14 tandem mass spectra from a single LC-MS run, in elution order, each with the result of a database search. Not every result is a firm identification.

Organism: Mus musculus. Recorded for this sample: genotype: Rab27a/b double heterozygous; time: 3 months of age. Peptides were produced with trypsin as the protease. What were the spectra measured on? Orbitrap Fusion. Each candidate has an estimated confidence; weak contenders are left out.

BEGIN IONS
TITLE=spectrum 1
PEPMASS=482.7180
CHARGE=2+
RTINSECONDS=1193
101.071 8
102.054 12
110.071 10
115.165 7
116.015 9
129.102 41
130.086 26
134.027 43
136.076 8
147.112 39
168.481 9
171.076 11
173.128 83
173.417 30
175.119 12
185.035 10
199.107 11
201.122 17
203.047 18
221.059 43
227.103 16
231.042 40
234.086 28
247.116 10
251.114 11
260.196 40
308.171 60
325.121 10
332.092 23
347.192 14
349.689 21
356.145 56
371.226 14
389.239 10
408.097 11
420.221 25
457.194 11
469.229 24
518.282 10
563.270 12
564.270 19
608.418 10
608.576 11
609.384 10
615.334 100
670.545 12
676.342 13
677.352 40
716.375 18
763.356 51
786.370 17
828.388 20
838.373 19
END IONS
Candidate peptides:
  C[+58.0055]STPEEIK, probability 90%
Interpreted peaks: 102.054 = E immonium, 129.102 = y1-H2O, 130.086 = y1-NH3, 134.027 = a1, 147.112 = y1, 221.059 = a2, 231.042 = b2-H2O, 260.196 = y2, 308.171 = y5++, 332.092 = b3-H2O, 349.689 = y6-H2O++, 356.145 = internal PEE, 371.226 = y3-H2O, 389.239 = y3, 457.194 = internal TPEE, 469.229 = internal PEEI, 518.282 = y4, 615.334 = y5, 716.375 = y6

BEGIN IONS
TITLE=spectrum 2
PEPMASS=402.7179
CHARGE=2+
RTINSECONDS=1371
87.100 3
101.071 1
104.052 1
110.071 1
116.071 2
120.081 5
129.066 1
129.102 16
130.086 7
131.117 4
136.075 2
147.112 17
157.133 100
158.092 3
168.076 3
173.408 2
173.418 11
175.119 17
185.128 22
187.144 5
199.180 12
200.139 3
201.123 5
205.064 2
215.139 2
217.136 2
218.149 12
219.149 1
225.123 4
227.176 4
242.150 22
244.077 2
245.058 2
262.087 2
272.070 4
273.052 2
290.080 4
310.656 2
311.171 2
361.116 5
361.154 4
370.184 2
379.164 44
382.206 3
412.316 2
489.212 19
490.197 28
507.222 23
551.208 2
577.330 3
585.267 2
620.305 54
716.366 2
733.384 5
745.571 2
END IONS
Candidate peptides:
  ALIQC[+58.0055]AK, probability 90%
Interpreted peaks: 101.071 = Q immonium, 129.102 = y1-H2O, 130.086 = y1-NH3, 147.112 = y1, 157.133 = a2, 185.128 = b2, 199.180 = internal LI-CO, 200.139 = y2-H2O, 201.123 = y2-NH3, 218.149 = y2, 227.176 = internal LI, 242.150 = internal IQ, 262.087 = internal QC[+58.0055]-CO, 290.080 = internal QC[+58.0055], 310.656 = y5++, 361.116 = internal QC[+58.0055]A, 361.154 = y3-H2O, 379.164 = y3, 489.212 = y4-H2O, 490.197 = y4-NH3, 507.222 = y4, 620.305 = y5, 716.366 = y6-NH3, 733.384 = y6

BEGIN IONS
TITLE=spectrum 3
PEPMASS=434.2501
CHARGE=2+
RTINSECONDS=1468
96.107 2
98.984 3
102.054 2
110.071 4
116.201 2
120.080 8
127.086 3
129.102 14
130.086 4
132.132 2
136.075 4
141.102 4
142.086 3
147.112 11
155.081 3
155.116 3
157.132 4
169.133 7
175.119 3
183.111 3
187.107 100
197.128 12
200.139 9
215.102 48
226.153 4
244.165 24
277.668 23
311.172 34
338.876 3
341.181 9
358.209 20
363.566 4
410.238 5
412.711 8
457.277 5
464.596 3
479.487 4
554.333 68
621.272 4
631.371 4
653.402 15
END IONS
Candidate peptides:
  DVVPVNPK, probability 99%
Modified residues: none
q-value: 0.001
Interpreted peaks: 129.102 = y1-H2O, 130.086 = y1-NH3, 147.112 = y1, 169.133 = internal VP-CO, 187.107 = a2, 197.128 = internal VP, 215.102 = b2, 226.153 = y2-H2O, 244.165 = y2, 277.668 = y5++, 311.172 = internal PVN, 341.181 = y3-NH3, 358.209 = y3, 410.238 = internal VPVN, 457.277 = y4, 554.333 = y5, 653.402 = y6

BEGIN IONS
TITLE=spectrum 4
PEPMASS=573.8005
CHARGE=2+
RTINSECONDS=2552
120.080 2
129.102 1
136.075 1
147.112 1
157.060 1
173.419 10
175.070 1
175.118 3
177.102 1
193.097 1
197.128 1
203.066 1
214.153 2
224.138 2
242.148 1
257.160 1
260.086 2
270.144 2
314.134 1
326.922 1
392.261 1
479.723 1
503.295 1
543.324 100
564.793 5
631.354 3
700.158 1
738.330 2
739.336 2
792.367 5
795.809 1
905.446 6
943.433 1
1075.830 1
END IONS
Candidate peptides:
  QLLC[+58.0055]GAAVGTR, probability 90%
Interpreted peaks: 175.118 = y1, 214.153 = a2, 224.138 = b2-H2O, 242.148 = b2, 503.295 = y5, 564.793 = precursor-H2O++, 631.354 = y7, 792.367 = y8, 905.446 = y9

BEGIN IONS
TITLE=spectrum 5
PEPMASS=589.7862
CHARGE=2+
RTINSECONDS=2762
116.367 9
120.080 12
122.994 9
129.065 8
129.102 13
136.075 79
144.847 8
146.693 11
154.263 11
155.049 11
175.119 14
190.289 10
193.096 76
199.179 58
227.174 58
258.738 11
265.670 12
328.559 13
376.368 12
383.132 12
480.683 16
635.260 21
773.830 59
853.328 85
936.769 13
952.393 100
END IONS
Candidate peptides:
  LLVSMC[+58.0055]QGNR, probability 90%
Interpreted peaks: 175.119 = y1, 199.179 = a2, 227.174 = b2, 635.260 = y5, 853.328 = y7, 952.393 = y8

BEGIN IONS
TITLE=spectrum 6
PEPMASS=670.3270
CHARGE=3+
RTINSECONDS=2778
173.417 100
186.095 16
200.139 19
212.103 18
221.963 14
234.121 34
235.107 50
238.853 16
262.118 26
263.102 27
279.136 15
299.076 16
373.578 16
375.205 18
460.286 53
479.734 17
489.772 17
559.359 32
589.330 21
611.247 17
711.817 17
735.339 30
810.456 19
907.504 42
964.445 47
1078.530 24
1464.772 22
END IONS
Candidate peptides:
  DFASC[+58.0055]HLAQAPNHVVVSR, probability 90%
Interpreted peaks: 235.107 = a2, 263.102 = b2, 460.286 = y4, 489.772 = y9++, 559.359 = y5, 589.330 = y11++, 810.456 = y7, 907.504 = y8

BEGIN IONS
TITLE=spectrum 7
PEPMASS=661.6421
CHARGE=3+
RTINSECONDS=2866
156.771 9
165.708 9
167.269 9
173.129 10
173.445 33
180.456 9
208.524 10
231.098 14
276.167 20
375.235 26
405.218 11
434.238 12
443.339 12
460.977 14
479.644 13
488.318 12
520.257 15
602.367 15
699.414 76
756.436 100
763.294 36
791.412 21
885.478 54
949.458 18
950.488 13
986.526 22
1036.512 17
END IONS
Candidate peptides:
  AADKDTC[+58.0055]FSTEGPNLVTR, probability 90%
Interpreted peaks: 231.098 = internal TE, 276.167 = y2, 375.235 = y3, 434.238 = y8-H2O++, 488.318 = y4, 602.367 = y5, 699.414 = y6, 756.436 = y7, 763.294 = b7, 885.478 = y8, 986.526 = y9

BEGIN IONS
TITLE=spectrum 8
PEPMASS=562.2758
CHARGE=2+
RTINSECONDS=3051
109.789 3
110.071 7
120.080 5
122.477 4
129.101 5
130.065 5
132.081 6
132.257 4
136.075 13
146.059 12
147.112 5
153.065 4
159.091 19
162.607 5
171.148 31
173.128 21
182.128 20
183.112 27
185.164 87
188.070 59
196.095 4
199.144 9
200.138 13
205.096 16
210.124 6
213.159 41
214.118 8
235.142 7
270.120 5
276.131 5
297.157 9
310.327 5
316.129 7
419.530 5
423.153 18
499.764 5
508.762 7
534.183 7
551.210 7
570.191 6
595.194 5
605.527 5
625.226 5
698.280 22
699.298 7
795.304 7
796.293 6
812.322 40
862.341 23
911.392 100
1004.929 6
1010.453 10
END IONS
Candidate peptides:
  LVVNFQC[+58.0055]DK, probability 90%
Interpreted peaks: 120.080 = F immonium, 129.101 = y1-H2O, 147.112 = y1, 171.148 = internal VV-CO, 185.164 = a2, 199.144 = internal VV, 213.159 = b2, 214.118 = internal VN, 276.131 = internal FQ, 423.153 = y3, 534.183 = y4-NH3, 551.210 = y4, 698.280 = y5, 795.304 = y6-NH3, 812.322 = y6, 911.392 = y7, 1010.453 = y8

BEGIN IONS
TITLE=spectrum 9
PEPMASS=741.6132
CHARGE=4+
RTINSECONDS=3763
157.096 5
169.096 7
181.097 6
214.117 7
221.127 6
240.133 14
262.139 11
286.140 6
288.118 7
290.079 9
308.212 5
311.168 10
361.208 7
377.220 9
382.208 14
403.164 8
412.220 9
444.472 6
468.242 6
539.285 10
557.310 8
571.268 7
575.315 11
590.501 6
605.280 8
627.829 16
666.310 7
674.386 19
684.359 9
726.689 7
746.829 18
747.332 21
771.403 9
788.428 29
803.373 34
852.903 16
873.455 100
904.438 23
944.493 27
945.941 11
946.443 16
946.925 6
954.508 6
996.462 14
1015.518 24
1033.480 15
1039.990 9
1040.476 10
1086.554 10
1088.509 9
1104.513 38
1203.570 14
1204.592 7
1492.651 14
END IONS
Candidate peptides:
  KTFPTVNPSTGEVIC[+58.0055]QVAEGNKEDVDK, probability 90%
Interpreted peaks: 214.117 = internal VN, 262.139 = y2, 286.140 = internal PST, 288.118 = internal TGE, 290.079 = internal C[+58.0055]Q, 311.168 = internal VNP, 361.208 = y3, 377.220 = b3, 403.164 = internal IC[+58.0055]Q, 412.220 = internal PTVN, 557.310 = b5-H2O, 571.268 = internal PSTGEV, 575.315 = b5, 605.280 = y5, 674.386 = b6, 746.829 = y13++, 747.332 = y13++ isotope, 771.403 = b7-NH3, 788.428 = b7, 803.373 = y14++, 852.903 = y15++, 904.438 = y8, 945.941 = y17++, 946.443 = y17++ isotope, 954.508 = b9-H2O, 996.462 = y18++, 1033.480 = y9, 1039.990 = y19++, 1088.509 = y20++, 1104.513 = y10, 1203.570 = y11, 1492.651 = y13
Apparently also in the isolation window: DLPAAAAPAGPASFAR, 2+, precursor 741.89. Ions: 468.242 = b5, 539.285 = b6, 873.455 = y9, 944.493 = y10

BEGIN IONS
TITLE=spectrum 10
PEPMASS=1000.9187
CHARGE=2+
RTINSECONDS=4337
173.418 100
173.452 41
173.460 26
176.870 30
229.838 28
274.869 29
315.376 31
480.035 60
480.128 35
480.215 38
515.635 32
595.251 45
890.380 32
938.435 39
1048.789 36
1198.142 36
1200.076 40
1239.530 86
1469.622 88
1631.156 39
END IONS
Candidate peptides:
  SGNSWTEGDEVMLTC[+58.0055]SAR, probability 60%
Interpreted peaks: 595.251 = y5, 938.435 = y8, 1239.530 = y11, 1469.622 = y13

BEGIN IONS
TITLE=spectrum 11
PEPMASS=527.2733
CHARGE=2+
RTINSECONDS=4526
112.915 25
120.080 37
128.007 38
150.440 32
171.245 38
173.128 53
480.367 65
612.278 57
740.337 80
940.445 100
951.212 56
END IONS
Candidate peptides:
  LSIQC[+58.0055]YLR, probability 90%
Interpreted peaks: 173.128 = a2, 612.278 = y4, 740.337 = y5, 940.445 = y7

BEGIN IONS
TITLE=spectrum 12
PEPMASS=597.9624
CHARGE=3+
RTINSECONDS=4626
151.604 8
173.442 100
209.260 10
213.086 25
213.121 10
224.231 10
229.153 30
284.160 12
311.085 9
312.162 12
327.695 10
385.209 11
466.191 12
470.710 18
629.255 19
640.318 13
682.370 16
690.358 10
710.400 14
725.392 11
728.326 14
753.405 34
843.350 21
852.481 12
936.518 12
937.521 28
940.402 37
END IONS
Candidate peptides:
  GFGHIGIAVPDVYSAC[+58.0055]K, probability 90%
Interpreted peaks: 466.191 = y4, 470.710 = y8++, 629.255 = y5, 682.370 = b7, 728.326 = y6, 753.405 = b8, 843.350 = y7, 852.481 = b9, 940.402 = y8

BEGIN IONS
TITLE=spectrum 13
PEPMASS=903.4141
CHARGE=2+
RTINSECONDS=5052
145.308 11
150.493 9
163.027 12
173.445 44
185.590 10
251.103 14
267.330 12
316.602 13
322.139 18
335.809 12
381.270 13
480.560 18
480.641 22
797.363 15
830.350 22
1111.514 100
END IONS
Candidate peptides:
  SYALC[+58.0055]VPLAPGEGC[+58.0055]GPR, probability 90%
Interpreted peaks: 251.103 = b2, 322.139 = b3, 830.350 = y8, 1111.514 = y11

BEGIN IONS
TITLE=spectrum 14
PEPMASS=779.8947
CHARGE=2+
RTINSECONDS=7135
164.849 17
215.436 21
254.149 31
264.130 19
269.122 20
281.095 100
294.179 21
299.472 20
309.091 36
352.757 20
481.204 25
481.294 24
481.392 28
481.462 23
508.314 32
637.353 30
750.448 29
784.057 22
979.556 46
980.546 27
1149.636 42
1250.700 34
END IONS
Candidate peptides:
  FC[+58.0055]TGLTQIETLFK, probability 90%
Interpreted peaks: 281.095 = a2, 294.179 = y2, 309.091 = b2, 508.314 = y4, 637.353 = y5, 750.448 = y6, 979.556 = y8, 1149.636 = y10, 1250.700 = y11